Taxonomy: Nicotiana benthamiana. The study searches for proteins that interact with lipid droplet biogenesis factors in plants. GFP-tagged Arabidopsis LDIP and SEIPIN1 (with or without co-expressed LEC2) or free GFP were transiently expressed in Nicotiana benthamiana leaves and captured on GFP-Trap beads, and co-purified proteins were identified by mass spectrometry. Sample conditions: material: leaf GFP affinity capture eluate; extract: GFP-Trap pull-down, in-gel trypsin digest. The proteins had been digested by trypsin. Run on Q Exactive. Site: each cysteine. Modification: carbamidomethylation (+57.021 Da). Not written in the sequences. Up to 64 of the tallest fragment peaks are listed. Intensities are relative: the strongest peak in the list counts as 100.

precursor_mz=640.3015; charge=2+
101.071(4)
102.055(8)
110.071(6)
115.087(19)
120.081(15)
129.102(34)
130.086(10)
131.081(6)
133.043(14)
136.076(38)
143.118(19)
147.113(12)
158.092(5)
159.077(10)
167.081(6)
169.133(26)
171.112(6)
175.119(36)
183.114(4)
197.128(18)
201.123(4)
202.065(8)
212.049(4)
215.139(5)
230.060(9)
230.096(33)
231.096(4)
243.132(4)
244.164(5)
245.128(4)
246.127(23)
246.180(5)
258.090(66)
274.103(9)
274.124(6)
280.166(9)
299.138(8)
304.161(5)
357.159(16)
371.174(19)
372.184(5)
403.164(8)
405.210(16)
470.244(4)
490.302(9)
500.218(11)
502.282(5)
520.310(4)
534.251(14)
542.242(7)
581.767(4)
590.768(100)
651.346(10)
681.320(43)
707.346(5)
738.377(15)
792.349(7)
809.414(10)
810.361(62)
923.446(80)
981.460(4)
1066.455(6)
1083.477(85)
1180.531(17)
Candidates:
* VPCLEFETER [near certain, 99%]
PTMs: only the fixed ones
Calculated monoisotopic mass: 1278.5914 Da
Matched intensity: 72%
Observed mass: 1278.588 Da
Specificity: one end was not made by the enzyme
Order taken from the database: none
Identified fragments: {"102.055": "immonium E", "120.081": "immonium F", "133.043": "immonium C(cam)", "158.092": "y1-NH3", "169.133": "a2", "175.119": "y1", "197.128": "b2", "215.139": "internal-LE-CO", "230.096": "internal-PC-CO", "231.096": "internal-ET", "243.132": "internal-LE", "246.127": "internal-CL-CO", "258.090": "internal-PC", "274.124": "internal-CL", "304.161": "y2", "357.159": "b3", "371.174": "internal-PCL", "403.164": "internal-CLE", "405.210": "y3", "470.244": "b4", "500.218": "internal-PCLE", "534.251": "y4", "542.242": "y8++", "581.767": "y9-H2O++", "590.768": "y9++", "681.320": "y5", "792.349": "y6-H2O", "810.361": "y6", "923.446": "y7", "1066.455": "y8-NH3", "1083.477": "y8", "1180.531": "y9"}